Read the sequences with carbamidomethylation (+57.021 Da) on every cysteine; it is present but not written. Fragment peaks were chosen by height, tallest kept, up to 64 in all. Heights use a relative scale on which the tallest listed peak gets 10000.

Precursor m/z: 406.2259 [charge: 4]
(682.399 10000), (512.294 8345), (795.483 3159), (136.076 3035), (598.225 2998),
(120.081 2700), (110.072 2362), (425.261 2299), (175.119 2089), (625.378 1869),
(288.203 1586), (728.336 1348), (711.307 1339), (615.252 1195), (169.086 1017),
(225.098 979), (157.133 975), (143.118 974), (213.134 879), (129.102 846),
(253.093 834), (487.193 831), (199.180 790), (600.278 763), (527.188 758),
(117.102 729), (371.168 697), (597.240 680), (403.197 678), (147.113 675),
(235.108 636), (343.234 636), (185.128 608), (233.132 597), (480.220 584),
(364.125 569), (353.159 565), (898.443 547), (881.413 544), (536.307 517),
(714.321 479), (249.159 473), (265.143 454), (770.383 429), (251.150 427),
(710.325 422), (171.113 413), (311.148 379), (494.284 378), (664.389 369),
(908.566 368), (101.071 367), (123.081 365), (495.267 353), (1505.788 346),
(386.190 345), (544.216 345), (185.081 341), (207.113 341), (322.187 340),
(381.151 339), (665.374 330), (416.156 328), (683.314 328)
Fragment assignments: 175.119 is y1, 288.203 is y2, 425.261 is y3, 213.134 is y3^2, 512.294 is y4, 625.378 is y5, 682.399 is y6, 795.483 is y7, 908.566 is y8, 480.220 is b4, 714.321 is b6, 494.284 is y4-H2O, 495.267 is y4-NH3, 664.389 is y6-H2O, 665.374 is y6-NH3, 1505.788 is y13-NH3, 143.118 is internal LG-CO, 157.133 is internal AL-CO, 171.113 is internal LG, 185.128 is internal AL, 207.113 is internal YA-CO, 225.098 is internal SH, 235.108 is internal YA, 251.150 is internal HL, 253.093 is internal DH, 381.151 is internal QDH, 416.156 is internal DHY, 487.193 is internal DHYA, 544.216 is internal QDHY, 101.071 is Q immonium, 110.072 is H immonium, 136.076 is Y immonium
Proposed peptide: VQDHYALLGLSHLR
Posterior probability: 99%
Modified residues: none | Calculated mass: 1620.8736 Da | Precursor mass error: +0.5 ppm | Bonds covered: 9 of 13 | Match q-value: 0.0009

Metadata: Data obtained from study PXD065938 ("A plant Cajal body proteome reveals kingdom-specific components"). The sample material stems from Nicotiana benthamiana. The sample: material: leaf; extract: streptavidin-enriched biotinylated proteins; treatment: biotin labelling; method: Q Exactive HF, top7; pooled peak list. The digesting enzyme was trypsin. Where isotope peaks gave a fragment's charge, it was converted to its singly charged m/z.